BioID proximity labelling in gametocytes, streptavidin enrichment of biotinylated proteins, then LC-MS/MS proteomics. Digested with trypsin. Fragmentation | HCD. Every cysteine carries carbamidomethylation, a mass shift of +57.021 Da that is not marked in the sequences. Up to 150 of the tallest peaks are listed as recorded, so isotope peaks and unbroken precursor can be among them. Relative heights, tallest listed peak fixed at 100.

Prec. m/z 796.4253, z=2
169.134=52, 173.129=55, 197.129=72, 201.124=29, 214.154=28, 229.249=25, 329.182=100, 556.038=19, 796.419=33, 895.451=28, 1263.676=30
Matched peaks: b2 201.12, b3 329.18, b8 895.45, b12 1263.68, a2 173.13, int. PV-CO 169.13, int. PV 197.13
Peptide: SLQLTNTHPVATPVN, probability 70%